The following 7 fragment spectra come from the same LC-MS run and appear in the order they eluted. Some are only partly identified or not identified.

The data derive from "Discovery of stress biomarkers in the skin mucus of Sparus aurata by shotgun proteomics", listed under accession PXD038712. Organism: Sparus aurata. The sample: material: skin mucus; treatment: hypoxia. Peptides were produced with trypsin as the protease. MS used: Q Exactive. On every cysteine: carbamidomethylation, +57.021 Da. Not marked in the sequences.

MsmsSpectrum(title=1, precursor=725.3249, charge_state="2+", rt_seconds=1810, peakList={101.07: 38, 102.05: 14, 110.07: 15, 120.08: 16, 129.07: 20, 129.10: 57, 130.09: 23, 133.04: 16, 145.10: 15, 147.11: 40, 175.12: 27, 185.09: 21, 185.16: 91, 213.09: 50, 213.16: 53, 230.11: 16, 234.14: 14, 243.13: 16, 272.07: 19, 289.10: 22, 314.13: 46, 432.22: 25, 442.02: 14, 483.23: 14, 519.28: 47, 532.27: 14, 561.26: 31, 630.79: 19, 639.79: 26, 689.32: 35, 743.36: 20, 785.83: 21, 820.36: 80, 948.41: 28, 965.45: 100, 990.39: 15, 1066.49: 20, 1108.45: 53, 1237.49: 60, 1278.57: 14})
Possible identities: {"VLECQMQEQER": "confident"}
Modifications: only the fixed ones; Molecular formula: C57H96N18O22S2; Calculated monoisotopic mass: 1448.6388 Da; Explained intensity: 44%; Cleavages seen: 8 of 10; Species: Sparus aurata; Residues the ladder does not order: V1-L2, Q9-E10
Peaks accounted for:
Imm-Q: 101.07
Imm-E: 102.05
Imm-C(cam): 133.04
y(1): 175.12
a(2): 185.16
b(2): 213.16
y(3): 432.22
y(4): 561.26
y(5): 689.32
y(6): 820.36
y(7): 948.41
y(8): 1108.45
y(9): 1237.49

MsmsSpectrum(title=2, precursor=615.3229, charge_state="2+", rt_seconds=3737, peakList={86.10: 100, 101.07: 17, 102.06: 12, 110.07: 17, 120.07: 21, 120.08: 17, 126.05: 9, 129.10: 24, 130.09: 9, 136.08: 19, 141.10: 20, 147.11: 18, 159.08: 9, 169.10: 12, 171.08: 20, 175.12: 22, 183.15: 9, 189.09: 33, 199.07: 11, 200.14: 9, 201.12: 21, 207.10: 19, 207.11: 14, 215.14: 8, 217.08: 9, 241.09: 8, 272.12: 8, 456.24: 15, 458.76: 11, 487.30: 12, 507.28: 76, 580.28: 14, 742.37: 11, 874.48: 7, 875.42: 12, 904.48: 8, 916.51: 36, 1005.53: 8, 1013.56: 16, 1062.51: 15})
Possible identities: {"ESPPLRELTST": "fairly confident"}
Modifications: none; Molecular formula: C52H88N14O20; Calculated monoisotopic mass: 1228.6299 Da; Explained intensity: 50%; Cleavages seen: 4 of 10; Species: Sparus aurata; Residues the ladder does not order: E1-S2, P4-T9
Peaks accounted for:
Imm-L/I: 86.10
a(1): 102.06
y(1): 120.07
a(2): 189.09
b(2)-H2O: 199.07
y(2): 207.10
internal-LT: 215.14
b(2): 217.08
y(8)^2: 458.76
y(9)^2: 507.28
b(8)-H2O: 904.48
y(8): 916.51
b(9)-H2O: 1005.53
y(9): 1013.56

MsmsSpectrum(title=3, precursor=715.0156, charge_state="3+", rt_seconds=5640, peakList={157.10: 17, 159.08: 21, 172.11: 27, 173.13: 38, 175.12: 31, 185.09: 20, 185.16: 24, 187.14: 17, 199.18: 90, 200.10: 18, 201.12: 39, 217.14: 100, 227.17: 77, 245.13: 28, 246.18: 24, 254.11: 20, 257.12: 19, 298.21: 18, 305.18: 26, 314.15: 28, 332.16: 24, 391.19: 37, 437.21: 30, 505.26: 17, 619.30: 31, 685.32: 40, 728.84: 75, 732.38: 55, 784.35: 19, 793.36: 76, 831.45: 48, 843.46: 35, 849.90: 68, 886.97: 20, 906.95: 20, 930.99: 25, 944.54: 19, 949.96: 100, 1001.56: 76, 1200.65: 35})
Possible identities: {"MISLLESPNIGDGRPGDSER": "fairly confident"}
Modifications: none; Molecular formula: C88H147N27O33S; Calculated monoisotopic mass: 2142.0375 Da; Explained intensity: 50%; Cleavages seen: 9 of 19; Species: Sparus aurata; Residues the ladder does not order: M1-I2, P8-D12, G13-D17, S18-E19
Peaks accounted for:
internal-SP-CO: 157.10
internal-IS-CO: 173.13
y(1): 175.12
internal-SP: 185.09
internal-IS: 201.12
a(2): 217.14
b(2): 245.13
b(3)-H2O: 314.15
b(3): 332.16
y(3): 391.19
y(8)^2: 437.21
y(13)^2: 685.32
y(14)^2: 728.84
y(15)-H2O^2: 784.35
y(15)^2: 793.36
y(16)^2: 849.90
y(18)^2: 949.96
Likely interfering peptide: LLAQGLVLNAETGK [z=2] - b(2) 227.17, b(3) 298.21, y(3) 305.18, y(5) 505.26, y(6) 619.30, y(7) 732.38, y(8) 831.45, y(9) 944.54, y(10) 1001.56, y(12) 1200.65

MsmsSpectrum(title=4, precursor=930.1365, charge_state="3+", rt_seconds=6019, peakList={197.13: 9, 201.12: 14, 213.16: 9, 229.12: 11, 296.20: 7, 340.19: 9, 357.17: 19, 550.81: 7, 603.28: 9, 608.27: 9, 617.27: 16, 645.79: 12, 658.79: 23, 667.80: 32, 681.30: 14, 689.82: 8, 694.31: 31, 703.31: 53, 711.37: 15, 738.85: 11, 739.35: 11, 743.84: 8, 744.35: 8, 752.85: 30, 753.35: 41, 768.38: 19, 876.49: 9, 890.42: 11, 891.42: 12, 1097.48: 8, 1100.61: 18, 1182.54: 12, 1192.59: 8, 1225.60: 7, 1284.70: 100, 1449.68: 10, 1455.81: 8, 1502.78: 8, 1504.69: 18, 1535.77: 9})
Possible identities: {"VEQMHQQQSHTAVPSPELLTALSEK": "fairly confident"}
Modifications: none; Molecular formula: C119H194N34O41S; Calculated monoisotopic mass: 2787.3861 Da; Explained intensity: 68%; Cleavages seen: 7 of 24; Species: Sparus aurata; Residues the ladder does not order: V1-E2, M4-H10, P14-S15, P16-K25
Peaks accounted for:
internal-VP: 197.13
a(2): 201.12
b(2): 229.12
internal-PEL: 340.19
b(3): 357.17
y(10)^2: 550.81
b(10)-H2O^2: 608.27
b(10)^2: 617.27
b(11)-H2O^2: 658.79
b(11)^2: 667.80
b(12)-H2O^2: 694.31
b(12)^2: 703.31
b(13)-H2O^2: 743.84
b(13)-H2O^2 M+1: 744.35
b(13)^2: 752.85
b(13)^2 M+1: 753.35
y(10): 1100.61
y(12): 1284.70
b(13): 1504.69

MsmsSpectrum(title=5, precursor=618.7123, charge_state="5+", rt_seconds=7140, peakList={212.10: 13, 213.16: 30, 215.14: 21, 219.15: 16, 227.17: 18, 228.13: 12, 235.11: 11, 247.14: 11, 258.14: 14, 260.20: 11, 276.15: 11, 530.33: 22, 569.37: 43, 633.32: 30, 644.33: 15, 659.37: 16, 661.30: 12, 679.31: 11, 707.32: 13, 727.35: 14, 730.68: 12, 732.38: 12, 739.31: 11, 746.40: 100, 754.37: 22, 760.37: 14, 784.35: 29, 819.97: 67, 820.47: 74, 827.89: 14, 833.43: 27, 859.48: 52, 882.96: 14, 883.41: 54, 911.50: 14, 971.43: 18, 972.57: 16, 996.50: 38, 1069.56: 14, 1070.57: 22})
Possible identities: {"VFTLDSLGYEAEVGAIHPGGTTAAVGGKDEK": "fairly confident"}
Modifications: none; Molecular formula: C136H213N35O47; Calculated monoisotopic mass: 3088.5353 Da; Explained intensity: 19%; Cleavages seen: 8 of 30; Species: Sparus aurata; Residues the ladder does not order: V1-F2, T3-G8, E10-E12, V13-H17, P18-A24, G26-D29, E30-K31
Peaks accounted for:
a(2): 219.15
b(2): 247.14
y(2)-H2O: 258.14
y(2): 276.15
y(6): 633.32
y(14)^2: 644.33
y(7): 732.38
b(8): 833.43
y(19)^2: 882.96
b(9): 996.50

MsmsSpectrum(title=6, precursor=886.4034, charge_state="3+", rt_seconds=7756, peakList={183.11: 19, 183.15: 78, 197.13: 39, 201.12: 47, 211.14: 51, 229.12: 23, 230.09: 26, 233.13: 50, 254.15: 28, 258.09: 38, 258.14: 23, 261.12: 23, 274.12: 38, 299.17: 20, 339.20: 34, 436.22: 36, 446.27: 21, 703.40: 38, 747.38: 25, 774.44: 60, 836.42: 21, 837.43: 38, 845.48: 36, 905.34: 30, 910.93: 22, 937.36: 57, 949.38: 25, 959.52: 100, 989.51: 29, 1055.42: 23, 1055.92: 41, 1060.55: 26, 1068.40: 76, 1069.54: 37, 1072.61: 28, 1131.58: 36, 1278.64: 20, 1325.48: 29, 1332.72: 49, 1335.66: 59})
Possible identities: {"GFMSHSEEYPCPYLNAASAVGITR": "fairly confident"}
Modifications: only the fixed ones; Molecular formula: C116H173N31O37S2; Calculated monoisotopic mass: 2656.2050 Da; Explained intensity: 34%; Cleavages seen: 9 of 23; Species: Sparus aurata; Residues the ladder does not order: G1-E8, P10-C11, P12-Y13, S18-V20, G21-R24
Peaks accounted for:
internal-SAV: 258.14
internal-LNA: 299.17
y(4): 446.27
y(7): 703.40
y(8): 774.44
y(9): 845.48
b(8): 905.34
y(10): 959.52
b(9): 1068.40
y(11): 1072.61
b(11): 1325.48
y(13): 1332.72

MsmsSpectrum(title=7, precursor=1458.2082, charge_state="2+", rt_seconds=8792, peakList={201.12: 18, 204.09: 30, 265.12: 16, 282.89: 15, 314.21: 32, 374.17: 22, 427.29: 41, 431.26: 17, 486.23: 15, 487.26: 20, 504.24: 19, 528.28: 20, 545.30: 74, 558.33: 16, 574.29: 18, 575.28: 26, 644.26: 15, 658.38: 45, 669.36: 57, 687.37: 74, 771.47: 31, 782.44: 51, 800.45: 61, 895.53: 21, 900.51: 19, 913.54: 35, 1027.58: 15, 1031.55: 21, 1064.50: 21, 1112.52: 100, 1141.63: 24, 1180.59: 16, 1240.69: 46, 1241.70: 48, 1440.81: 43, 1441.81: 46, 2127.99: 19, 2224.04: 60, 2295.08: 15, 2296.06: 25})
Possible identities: {"GTVTYVAPPGNYDVSDVVMELEFEGVK": "tentative"}
Peaks accounted for:
b(5)-H2O: 504.24
y(9)-NH3: 1064.50
y(20)^2: 1112.52
y(10): 1180.59
y(20): 2224.04
y(21): 2295.08